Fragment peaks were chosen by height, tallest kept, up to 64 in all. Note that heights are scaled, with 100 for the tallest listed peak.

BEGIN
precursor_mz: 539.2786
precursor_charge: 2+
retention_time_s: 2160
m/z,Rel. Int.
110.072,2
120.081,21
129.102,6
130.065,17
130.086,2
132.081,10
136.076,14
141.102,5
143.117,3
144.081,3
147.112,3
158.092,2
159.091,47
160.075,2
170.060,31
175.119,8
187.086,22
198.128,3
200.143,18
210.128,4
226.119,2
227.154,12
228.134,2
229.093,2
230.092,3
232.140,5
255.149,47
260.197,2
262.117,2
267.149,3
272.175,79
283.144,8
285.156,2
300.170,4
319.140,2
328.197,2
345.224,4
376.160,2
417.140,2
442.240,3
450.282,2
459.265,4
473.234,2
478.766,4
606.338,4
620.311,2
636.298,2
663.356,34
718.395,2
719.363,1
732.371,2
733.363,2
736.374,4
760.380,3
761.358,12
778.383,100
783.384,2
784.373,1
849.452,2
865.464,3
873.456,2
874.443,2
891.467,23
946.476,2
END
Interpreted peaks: imm(F) at 120.081 | y1-17 at 158.092 | imm(W) at 159.091 | y1 at 175.119 | NL internal at 228.134 | y2 at 232.140 | FN internal at 262.117 | a2 at 272.175 | NLG internal at 285.156 | b2 at 300.170 | GFN internal at 319.140 | y3-17 at 328.197 | y3 at 345.224 | y4-17 at 442.240 | y4 at 459.265 | y5 at 606.338 | y6 at 663.356 | y7-17 at 761.358 | y7 at 778.383 | y8-17 at 874.443 | y8 at 891.467
Peptide candidates:
1) WIN(+0.98)GFNLGR, 99%
Measured neutral mass: 1076.543 Da

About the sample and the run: The sample was obtained from Homo sapiens. Sample conditions: material: urine; clinical group: healthy; extract: protein fraction (ultrafiltration retentate, digested); fraction: fraction 6; method: LC-MS/MS, Q Exactive. The fragments were produced by HCD.